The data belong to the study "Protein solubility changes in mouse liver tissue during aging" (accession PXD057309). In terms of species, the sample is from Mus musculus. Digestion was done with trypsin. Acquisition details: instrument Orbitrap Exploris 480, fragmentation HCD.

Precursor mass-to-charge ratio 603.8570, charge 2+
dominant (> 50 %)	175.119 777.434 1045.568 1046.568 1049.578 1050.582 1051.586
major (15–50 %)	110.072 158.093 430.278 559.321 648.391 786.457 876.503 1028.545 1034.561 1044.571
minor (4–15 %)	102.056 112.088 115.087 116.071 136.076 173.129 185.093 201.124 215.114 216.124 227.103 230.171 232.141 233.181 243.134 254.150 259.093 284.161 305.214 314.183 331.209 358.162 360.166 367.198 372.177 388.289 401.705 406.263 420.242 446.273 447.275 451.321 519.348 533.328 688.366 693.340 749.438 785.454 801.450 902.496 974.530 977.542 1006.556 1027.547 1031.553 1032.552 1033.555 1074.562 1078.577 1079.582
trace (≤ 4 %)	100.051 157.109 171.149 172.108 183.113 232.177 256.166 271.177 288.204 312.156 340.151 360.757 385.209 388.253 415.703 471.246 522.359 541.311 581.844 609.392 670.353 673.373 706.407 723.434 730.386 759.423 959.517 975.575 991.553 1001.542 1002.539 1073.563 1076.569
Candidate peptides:
1. [TMTpro]-TIEEVVGR, 99%
Formula: C46[13C]7H92N12[15N]2O17 | Share of listed intensity explained: 33% | Bonds covered: 7 of 7 | Protein's organism: Mus musculus | Stretches of unproven order: none
What each peak is: 102.056 (immonium E) | 112.088 (immonium R-NH3) | 157.109 (y1-H2O) | 158.093 (y1-NH3) | 175.119 (y1) | 215.114 (y2-NH3) | 232.141 (y2) | 256.166 (int(VVG)) | 305.214 (whole tag) | 314.183 (y3-NH3) | 331.209 (y3) | 340.151 (int(EEV-H2O)) | 358.162 (int(EEV)) | 372.177 (int(IEE)) | 385.209 (int(EVVG)) | 406.263 (b1) | 430.278 (y4) | 471.246 (int(IEEV)) | 519.348 (b2) | 541.311 (y5-H2O) | 559.321 (y5) | 648.391 (b3) | 670.353 (y6-H2O) | 688.366 (y6) | 749.438 (a4) | 759.423 (b4-H2O) | 777.434 (b4) | 801.450 (y7) | 876.503 (b5) | 975.575 (b6)